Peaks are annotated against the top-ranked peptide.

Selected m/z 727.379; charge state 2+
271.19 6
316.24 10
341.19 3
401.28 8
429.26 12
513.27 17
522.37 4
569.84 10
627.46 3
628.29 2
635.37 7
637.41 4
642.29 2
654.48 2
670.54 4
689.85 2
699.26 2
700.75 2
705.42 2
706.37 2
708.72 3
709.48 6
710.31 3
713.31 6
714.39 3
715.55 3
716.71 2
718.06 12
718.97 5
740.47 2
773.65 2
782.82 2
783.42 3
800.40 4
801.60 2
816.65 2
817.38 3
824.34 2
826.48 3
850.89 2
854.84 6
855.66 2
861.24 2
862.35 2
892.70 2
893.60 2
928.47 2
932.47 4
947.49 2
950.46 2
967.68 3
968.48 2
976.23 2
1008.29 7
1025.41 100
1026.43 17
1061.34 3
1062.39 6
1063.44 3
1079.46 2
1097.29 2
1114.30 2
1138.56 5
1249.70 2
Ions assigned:
* 522.37 = y4
* 1025.41 = y8
* 513.27 = y8(2+)
* 569.84 = y9(2+)
* 635.37 = y10(2+)
* 316.24 = b3
* 429.26 = b4
* 817.38 = b7
* 932.47 = b8
* 1079.46 = b9
* 271.19 = y2-17
* 783.42 = y6-17
* 401.28 = a4
* 718.06 = precursor-18(2+)
* 1026.43 = y8 isotope
Rank 1: LAMLPQYDFSIR
Match probability: 99%
Next best: none
Modifications: none
Chemical formula: C67H104N16O18S
Theoretical neutral mass: 1452.7435 Da
Share of listed intensity explained: 61%
Bonds covered: 6 of 11
Observed mass: 1452.743 Da
Order not shown by the fragments: L1-A2, P5-Y7, S10-R12

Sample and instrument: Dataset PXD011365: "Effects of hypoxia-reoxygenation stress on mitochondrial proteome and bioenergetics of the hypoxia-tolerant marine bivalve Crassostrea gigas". The sample analysed here came from Magallana gigas. Conditions of this sample: material: gill mitochondria; extract: phosphoprotein-enriched mitochondrial proteins. Digestion was done with trypsin. The fragment scans are low resolution (about ±0.5 m/z).